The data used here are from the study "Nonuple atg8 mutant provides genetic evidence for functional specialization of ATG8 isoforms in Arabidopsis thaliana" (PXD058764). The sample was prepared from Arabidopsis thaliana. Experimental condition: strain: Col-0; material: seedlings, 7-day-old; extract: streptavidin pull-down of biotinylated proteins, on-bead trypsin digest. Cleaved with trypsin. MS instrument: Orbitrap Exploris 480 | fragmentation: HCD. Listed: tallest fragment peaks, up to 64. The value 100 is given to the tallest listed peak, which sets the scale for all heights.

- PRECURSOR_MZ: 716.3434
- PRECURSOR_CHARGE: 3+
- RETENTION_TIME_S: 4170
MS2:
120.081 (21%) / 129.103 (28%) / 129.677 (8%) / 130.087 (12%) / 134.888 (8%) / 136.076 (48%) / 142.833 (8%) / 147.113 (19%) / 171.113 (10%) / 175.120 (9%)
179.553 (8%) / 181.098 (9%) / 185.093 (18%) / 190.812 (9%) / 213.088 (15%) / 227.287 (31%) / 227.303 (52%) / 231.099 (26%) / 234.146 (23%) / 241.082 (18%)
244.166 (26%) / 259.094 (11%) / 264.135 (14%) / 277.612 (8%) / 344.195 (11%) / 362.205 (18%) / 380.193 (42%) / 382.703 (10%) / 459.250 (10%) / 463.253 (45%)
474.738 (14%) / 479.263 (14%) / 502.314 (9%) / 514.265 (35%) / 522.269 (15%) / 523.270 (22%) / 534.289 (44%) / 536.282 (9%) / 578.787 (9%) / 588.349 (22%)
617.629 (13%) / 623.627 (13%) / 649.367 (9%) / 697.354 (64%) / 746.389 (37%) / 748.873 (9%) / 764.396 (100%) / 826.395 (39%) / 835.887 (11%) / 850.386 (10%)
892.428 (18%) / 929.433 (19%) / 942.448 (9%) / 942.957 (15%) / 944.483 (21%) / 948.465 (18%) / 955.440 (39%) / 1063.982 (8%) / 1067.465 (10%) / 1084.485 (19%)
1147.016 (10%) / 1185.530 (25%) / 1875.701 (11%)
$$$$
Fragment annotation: 147.113: y1 +K; 234.146: y2 +S; 362.205: y3 +Q; 463.253: y4 +T; 534.289: y5 +A; 697.354: y6 +Y; 826.395: y7 +E; 955.440: y8 +E; 1084.485: y9 +E; 1185.530: y10 +T; 380.193: b3 +ELH; 479.263: b4 +V; 536.282: b5 +G; 649.367: b6 +L; 764.396: b7 +D; 382.703: b7(2+); 129.103: y1-18; 130.087: y1-17; 344.195: y3-18; 1067.465: y9-17; 746.389: b7-18; 944.483: b9-18; 523.270: b10-18(2+); 171.113: int GL; 185.093: int DP-28; 213.088: int DP; 231.099: int TE; 241.082: int EE-18; 259.094: int EE; 136.076: imm Y
Proposed peptides:
  ELHVGLDPTTEEEYATQSK: 99%
Chemical formula: C92H143N23O36; Share of listed intensity explained: 62%; Bonds covered: 15 of 18; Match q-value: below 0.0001; Neutral mass: 2146.008 Da; Stretches of unproven order: E1-H3, P8-T9